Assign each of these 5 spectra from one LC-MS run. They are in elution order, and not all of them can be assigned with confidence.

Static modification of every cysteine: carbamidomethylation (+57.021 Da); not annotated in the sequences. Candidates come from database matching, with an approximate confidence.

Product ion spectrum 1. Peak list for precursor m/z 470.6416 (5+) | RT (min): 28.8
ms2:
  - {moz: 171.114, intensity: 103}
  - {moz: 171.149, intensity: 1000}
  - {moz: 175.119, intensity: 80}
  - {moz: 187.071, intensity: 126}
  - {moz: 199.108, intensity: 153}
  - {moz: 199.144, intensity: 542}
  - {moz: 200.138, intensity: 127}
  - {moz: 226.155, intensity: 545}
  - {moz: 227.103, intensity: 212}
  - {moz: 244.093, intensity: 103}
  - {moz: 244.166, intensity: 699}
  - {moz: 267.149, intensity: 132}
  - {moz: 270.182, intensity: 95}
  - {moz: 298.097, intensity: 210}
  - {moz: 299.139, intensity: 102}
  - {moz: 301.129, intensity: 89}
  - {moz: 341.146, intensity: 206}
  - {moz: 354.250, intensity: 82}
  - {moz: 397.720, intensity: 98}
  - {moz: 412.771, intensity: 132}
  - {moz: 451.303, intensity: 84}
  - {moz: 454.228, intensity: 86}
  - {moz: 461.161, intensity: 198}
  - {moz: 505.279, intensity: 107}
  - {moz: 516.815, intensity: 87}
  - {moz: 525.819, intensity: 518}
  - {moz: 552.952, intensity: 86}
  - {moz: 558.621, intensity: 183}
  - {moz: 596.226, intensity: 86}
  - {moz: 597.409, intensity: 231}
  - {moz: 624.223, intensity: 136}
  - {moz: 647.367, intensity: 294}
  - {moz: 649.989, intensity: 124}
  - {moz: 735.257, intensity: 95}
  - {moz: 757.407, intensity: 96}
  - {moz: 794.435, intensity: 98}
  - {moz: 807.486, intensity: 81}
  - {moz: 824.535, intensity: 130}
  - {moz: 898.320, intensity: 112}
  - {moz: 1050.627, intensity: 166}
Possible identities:
- VVADQYCHYYPENIKPKPK, 90%
Chemical formula: C108H161N27O30S
Neutral mass: 2348.172 Da
Stretches of unproven order: D4-Y6, H8-Y10, P11-E12, N13-I14, K15-K17, P18-K19
Explained peaks: VA internal 171.11, a2 171.15, AD internal 187.07, PE-CO internal 199.11, b2 199.14, y2-H2O 226.16, PE internal 227.10, DQ internal 244.09, y2 244.17, b3 270.18, CH internal 298.10, HY internal 301.13, PEN internal 341.15, y3-H2O 354.25, y7²⁺ 412.77, y4-H2O 451.30, PENI internal 454.23, YCH internal 461.16, y12³⁺ 505.28, y9-H2O²⁺ 516.82, y9²⁺ 525.82, y13³⁺ 558.62, y5 597.41, YCHY internal 624.22, y12²⁺ 757.41, y7 824.54, y9 1050.63

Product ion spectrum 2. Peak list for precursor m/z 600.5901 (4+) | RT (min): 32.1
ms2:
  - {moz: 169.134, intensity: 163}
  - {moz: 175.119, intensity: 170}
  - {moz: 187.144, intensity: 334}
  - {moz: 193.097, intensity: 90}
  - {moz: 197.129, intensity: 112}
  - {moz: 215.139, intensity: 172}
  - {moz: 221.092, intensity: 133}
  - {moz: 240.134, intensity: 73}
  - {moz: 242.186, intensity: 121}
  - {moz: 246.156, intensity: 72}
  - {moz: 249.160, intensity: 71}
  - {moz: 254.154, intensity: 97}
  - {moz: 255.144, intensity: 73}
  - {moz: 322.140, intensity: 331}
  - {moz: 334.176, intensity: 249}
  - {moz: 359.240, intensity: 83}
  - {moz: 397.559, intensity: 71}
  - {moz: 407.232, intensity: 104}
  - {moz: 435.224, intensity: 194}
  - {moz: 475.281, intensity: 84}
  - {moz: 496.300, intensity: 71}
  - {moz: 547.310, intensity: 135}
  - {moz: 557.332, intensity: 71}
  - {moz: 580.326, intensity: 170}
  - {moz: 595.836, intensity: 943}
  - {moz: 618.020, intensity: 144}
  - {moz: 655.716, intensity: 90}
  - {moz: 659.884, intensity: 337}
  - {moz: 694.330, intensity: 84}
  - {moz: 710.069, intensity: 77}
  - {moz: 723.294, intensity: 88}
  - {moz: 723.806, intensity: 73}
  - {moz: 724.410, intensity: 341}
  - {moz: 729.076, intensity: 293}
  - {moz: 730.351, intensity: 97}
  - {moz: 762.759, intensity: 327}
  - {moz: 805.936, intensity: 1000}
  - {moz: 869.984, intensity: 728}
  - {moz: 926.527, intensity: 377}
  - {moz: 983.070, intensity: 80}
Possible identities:
- ITGYIIKYEKPGSPPREVVPR, 99%
Chemical formula: C111H179N29O30
Neutral mass: 2398.331 Da
Stretches of unproven order: G3-Y4, G12-S13, P14-V19
Explained peaks: y1 175.12, a2 187.14, GY-CO internal 193.10, b2-H2O 197.13, b2 215.14, GY internal 221.09, IK internal 242.19, y2-NH3 255.14, TGY internal 322.14, GYI internal 334.18, y11³⁺ 397.56, a4 407.23, b4 435.22, y8²⁺ 475.28, y10²⁺ 547.31, y15³⁺ 580.33, y11²⁺ 595.84, y16³⁺ 618.02, y17³⁺ 655.72, y12²⁺ 659.88, b19³⁺ 710.07, y13²⁺ 724.41, y19³⁺ 729.08, y20³⁺ 762.76, y14²⁺ 805.94, y15²⁺ 869.98, y16²⁺ 926.53, y17²⁺ 983.07

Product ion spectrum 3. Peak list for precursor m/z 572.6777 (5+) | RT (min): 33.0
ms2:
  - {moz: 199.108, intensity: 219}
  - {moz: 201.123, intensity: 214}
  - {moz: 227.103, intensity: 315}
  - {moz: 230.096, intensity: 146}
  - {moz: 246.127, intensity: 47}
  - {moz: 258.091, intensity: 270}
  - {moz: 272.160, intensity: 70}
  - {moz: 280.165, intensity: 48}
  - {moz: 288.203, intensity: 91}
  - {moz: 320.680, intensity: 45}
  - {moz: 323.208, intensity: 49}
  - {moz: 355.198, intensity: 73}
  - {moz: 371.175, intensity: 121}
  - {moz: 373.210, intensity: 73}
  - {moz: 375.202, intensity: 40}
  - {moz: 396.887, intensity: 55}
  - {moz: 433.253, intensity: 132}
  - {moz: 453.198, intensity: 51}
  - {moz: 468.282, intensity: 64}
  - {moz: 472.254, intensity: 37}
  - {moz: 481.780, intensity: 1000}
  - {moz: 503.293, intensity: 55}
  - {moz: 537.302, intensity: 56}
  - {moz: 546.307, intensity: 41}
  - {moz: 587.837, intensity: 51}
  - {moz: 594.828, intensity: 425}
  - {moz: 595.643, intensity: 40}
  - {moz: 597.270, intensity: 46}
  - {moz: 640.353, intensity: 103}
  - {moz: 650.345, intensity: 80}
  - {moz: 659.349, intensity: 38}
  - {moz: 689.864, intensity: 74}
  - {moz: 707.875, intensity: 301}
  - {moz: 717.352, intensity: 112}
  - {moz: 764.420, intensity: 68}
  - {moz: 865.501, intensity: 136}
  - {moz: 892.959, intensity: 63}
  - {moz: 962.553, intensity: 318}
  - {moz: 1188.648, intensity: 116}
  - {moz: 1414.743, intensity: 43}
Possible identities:
- SLATLCDGPCPCLPEPEPPKHKAER, 99%
Chemical formula: C121H195N35O39S3
Neutral mass: 2858.352 Da
Stretches of unproven order: S1-L2, L5-C10, P11-C12, P19-K20, A23-R25
Explained peaks: PE-CO internal 199.11, b2 201.12, PE internal 227.10, PC-CO internal 230.10, PC internal 258.09, b3 272.16, y5²⁺ 320.68, PPK internal 323.21, b4-H2O 355.20, PCL internal 371.18, b4 373.21, y3 375.20, y10³⁺ 396.89, y7²⁺ 433.25, PEPE internal 453.20, b5-H2O 468.28, y12³⁺ 472.25, y8²⁺ 481.78, y4 503.29, y9-H2O²⁺ 537.30, y9²⁺ 546.31, y10²⁺ 594.83, y15³⁺ 595.64, PCLPE internal 597.27, y5 640.35, y11-H2O²⁺ 650.35, y11²⁺ 659.35, y12²⁺ 707.88, y13²⁺ 764.42, y7 865.50, y15²⁺ 892.96, y8 962.55, y10 1188.65, y12 1414.74

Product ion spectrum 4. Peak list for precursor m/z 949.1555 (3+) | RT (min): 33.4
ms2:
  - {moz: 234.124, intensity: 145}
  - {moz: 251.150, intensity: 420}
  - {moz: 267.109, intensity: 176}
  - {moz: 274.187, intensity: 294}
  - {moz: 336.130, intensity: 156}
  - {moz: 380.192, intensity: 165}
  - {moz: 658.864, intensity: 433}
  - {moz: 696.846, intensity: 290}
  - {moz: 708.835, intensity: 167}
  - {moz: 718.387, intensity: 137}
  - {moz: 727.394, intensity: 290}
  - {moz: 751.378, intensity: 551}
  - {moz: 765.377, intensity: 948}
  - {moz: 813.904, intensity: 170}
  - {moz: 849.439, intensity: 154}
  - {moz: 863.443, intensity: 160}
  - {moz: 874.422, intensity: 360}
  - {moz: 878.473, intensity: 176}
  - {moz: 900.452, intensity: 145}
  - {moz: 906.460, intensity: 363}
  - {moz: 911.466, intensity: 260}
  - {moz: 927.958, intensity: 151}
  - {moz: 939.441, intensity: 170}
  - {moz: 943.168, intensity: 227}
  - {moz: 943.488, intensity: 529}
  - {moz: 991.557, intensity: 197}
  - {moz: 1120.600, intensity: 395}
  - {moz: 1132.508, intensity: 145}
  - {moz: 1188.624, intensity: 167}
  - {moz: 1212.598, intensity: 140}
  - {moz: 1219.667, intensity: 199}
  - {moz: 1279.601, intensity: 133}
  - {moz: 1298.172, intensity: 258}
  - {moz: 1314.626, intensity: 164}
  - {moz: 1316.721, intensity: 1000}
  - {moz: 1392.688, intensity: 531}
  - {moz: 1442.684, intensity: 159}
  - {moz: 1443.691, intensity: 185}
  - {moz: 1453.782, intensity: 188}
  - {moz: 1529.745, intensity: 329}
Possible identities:
- IHENEKRLEAGDHPVELLARDFEK, 90%
Chemical formula: C124H197N37O40
Neutral mass: 2844.445 Da
Stretches of unproven order: N4-K6, R7-D12, L18-K24
Explained peaks: b2 251.15, HE internal 267.11, b3 380.19, y11²⁺ 658.86, b12²⁺ 696.85, y12-H2O²⁺ 718.39, y12²⁺ 727.39, b6 751.38, b14²⁺ 813.90, b15²⁺ 863.44, y7 878.47, y23³⁺ 911.47, b16²⁺ 927.96, parent-NH3³⁺ 943.49, y8 991.56, y9 1120.60, y10 1219.67, y22²⁺ 1298.17, y11 1316.72, b12 1392.69, y12 1453.78, b13 1529.75

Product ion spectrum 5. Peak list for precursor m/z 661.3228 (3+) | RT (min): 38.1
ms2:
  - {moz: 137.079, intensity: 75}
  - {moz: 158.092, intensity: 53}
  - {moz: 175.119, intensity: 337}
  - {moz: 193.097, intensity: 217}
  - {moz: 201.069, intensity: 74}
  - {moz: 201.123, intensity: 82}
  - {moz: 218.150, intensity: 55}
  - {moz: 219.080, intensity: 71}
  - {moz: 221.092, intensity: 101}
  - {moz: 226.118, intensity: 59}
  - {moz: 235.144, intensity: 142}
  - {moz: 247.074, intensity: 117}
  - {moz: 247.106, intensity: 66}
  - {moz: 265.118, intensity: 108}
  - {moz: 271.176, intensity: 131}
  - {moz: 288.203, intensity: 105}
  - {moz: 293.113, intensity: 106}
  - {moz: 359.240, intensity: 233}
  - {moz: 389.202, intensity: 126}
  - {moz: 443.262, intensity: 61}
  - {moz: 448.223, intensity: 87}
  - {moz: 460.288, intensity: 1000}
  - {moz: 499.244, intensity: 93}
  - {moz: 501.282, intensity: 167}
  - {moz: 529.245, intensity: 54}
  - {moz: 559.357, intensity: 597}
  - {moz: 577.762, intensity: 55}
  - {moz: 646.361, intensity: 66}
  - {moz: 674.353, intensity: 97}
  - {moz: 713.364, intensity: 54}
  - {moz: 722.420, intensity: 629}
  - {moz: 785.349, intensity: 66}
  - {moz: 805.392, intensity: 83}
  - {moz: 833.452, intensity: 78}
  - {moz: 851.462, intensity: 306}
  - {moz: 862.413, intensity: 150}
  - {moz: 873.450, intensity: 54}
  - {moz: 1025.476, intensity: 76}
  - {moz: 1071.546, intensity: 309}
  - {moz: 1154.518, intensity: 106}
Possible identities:
- [Acetyl]-MDAKM[Oxidation]YLGYEYVTAIR, 60%
- [Acetyl]-M[Oxidation]DAKMYLGYEYVTAIR, 30%
The fragments leave the site open.
Neutral mass: 1980.947 Da
Explained peaks for the leading candidate: y1-NH3 158.09, y1 175.12, GY-CO internal 193.10, VT internal 201.12, GY internal 221.09, YE-CO internal 265.12, y2-NH3 271.18, y2 288.20, YE internal 293.11, y3 359.24, y4-NH3 443.26, y4 460.29, y5 559.36, y11²⁺ 674.35, y6 722.42, y7-H2O 833.45, y7 851.46, y9 1071.55

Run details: The sample comes from Homo sapiens. Sample details: strain: primary adipose-derived stem cells; medium: StemPro E8 serum- and albumin-free medium; time: 24 h preconditioning; method: nanoUPLC C18 reversed phase, Q Exactive Plus, positive mode, label-free. Peptides were generated by digestion with trypsin. Precursor fragmentation: HCD.